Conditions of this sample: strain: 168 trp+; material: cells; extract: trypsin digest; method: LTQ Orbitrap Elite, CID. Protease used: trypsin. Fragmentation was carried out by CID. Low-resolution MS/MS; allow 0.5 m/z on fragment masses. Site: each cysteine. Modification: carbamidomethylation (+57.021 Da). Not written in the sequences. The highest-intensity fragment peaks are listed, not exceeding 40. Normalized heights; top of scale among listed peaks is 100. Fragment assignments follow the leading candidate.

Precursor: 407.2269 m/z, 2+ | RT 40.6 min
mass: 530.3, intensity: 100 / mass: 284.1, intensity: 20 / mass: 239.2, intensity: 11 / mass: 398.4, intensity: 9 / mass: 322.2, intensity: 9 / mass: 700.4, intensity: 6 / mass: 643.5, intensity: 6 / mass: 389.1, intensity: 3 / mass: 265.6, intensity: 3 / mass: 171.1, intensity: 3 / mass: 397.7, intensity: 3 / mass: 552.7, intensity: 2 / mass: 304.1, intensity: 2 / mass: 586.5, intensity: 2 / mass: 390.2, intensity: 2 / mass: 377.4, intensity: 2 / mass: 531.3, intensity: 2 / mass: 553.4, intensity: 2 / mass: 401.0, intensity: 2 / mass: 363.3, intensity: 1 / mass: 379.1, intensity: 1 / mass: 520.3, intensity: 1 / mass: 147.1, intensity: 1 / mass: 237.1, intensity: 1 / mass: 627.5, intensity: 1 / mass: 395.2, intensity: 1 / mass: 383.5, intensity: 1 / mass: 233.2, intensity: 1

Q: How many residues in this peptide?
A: A total of 7 residues.

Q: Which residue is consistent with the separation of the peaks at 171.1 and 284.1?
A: The peaks are 113.0 apart, matching leucine or isoleucine (L/I) with residue mass 113.1.

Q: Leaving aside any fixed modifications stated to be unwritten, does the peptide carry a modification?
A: None to report.

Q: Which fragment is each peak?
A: 171.1 (b2), 265.6 (y4(2+)), 284.1 (b3), 304.1 (y2), 322.2 (y5(2+)), 398.4 (precursor-H2O(2+)), 530.3 (y4), 531.3 (y4+i), 643.5 (y5), 700.4 (y6)

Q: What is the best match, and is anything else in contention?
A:
1. IGIPEER, 0.95

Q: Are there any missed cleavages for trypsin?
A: Missed cleavages: none.